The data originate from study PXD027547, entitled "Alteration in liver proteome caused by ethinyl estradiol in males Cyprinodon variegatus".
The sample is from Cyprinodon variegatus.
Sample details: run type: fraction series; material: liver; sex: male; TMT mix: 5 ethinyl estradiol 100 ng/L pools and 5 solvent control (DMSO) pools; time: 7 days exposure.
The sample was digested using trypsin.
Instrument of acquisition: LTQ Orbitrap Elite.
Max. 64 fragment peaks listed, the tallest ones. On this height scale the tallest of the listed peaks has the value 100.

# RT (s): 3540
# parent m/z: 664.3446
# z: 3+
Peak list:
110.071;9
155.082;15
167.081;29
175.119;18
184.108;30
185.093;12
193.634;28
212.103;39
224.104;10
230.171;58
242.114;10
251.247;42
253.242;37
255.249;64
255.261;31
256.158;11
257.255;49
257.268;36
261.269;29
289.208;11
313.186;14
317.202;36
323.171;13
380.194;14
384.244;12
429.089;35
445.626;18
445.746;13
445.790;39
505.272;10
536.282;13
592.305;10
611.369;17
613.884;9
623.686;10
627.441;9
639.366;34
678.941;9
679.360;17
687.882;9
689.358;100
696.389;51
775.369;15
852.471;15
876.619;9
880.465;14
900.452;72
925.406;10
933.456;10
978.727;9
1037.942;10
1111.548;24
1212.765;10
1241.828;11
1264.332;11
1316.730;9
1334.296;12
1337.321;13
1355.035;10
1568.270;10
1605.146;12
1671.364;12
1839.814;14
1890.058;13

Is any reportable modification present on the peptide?
Affirmative: a TMT 6/10/11-plex tag on the N-terminus.

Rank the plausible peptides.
{"[TMT6plex]-SPPQGPSPNPNPSTQTR": "99%"}

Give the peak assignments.
mz,ion
689.358,y6
900.452,y8
230.171,whole tag
696.389,b5
317.202,b1
639.366,b4
1111.548,y10
175.119,y1
611.369,a4
679.360,b5-NH3
852.471,a7
880.465,b7
380.194,internal PPQG
323.171,internal PPQ
289.208,a1
505.272,y4
224.104,internal GPS-H2O
592.305,y5
242.114,internal GPS

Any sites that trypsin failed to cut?
No site was missed.

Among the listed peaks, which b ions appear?
b1, b4, b5 and b7.